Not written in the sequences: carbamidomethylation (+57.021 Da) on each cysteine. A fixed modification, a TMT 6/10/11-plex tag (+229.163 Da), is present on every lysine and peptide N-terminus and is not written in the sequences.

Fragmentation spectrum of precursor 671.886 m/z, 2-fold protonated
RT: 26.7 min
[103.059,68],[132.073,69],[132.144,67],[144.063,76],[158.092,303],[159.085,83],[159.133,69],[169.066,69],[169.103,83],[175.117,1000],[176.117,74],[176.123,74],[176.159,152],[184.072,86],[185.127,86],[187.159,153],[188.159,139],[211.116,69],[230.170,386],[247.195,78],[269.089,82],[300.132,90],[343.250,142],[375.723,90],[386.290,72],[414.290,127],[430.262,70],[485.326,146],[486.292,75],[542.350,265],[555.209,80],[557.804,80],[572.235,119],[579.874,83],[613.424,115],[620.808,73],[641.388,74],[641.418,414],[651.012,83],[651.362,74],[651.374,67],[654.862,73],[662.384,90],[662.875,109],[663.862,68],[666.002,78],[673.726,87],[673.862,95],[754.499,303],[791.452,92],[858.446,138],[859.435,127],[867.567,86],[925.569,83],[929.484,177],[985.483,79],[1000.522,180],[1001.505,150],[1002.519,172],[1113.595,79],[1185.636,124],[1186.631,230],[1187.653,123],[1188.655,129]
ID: LAAGVINGQDR
Estimated confidence: 0.99
Lower-ranked matches: none close
Monoisotopic mass: 1341.7568 Da
Explained intensity: 50%
Bonds covered: 8 of 10
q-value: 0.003
Precursor neutral mass: 1341.757 Da
Order not fixed by the main ion series: N7-G8, Q9-D10
Matched peaks:
158.09  y1-NH3
175.12  y1
176.12  y1 isotope
230.17  intact tag
300.13  NGQ internal
343.25  b1
386.29  a2
414.29  b2
485.33  b3
542.35  b4
572.24  y5-NH3
613.42  a5
641.42  b5
662.88  p-H2O^2+
754.50  b6
858.45  y8
925.57  b8
929.48  y9
1000.52  y10

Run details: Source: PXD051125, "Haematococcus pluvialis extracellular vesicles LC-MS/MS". Sample conditions: organism: Haematococcus pluvialis; material: extracellular vesicles from culture medium; treatment: high light (350 µmol/m2/s) and sodium acetate (45 mM) stress; extract: exosome protein extraction kit, tryptic peptides; method: TMT labelling, HPLC fractionation, LC-MS/MS. Enzymatic digestion was performed using trypsin.